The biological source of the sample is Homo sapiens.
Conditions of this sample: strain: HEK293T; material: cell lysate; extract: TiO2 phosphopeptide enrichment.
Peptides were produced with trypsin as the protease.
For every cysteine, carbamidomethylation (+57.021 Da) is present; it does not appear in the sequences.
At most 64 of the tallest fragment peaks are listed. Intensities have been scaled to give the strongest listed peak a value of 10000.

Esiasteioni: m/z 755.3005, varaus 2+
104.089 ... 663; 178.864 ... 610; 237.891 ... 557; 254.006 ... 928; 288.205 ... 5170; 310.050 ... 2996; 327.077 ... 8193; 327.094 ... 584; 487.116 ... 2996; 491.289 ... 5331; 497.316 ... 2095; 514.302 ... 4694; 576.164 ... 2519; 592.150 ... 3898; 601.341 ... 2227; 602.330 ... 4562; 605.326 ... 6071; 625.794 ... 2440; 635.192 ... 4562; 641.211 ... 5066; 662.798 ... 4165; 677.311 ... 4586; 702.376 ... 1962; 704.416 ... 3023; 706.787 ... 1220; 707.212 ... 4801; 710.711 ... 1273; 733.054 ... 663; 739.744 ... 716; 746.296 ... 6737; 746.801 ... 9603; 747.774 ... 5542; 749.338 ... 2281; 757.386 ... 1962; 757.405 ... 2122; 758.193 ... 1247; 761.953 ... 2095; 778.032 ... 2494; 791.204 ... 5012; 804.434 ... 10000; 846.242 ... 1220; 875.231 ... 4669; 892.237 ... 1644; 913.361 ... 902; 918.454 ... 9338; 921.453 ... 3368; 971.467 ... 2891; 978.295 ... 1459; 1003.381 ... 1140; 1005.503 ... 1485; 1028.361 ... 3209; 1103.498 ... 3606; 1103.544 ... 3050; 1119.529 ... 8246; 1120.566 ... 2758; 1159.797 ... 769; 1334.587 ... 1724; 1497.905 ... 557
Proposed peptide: Y[Phospho]M[Oxidation]NSDTTSPELR [confident]
Modifications: phosphorylation on Y1 and oxidation on M2; Mass error: +0.7 ppm; Share of listed intensity explained: 37%; Bonds covered: 7 of 11; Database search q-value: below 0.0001; Source protein: Paired amphipathic helix protein Sin3a (SIN3A, Q96ST3); Location: 1105-1116; Observed mass: 1508.586 Da; Residues whose order the peaks leave open: Y1-M2, D5-T6, P9-E10, L11-R12
Peak labels: 288.205 (y2), 514.302 (y4), 601.341 (y5), 702.376 (y6), 918.454 (y8), 1005.503 (y9), 1119.529 (y10), 592.150 (b4), 327.077 (b2-64), 791.204 (b6-17), 892.237 (b7-17), 978.295 (b8-18), 746.296 (prec-18^2+), 746.801 (prec-17^2+)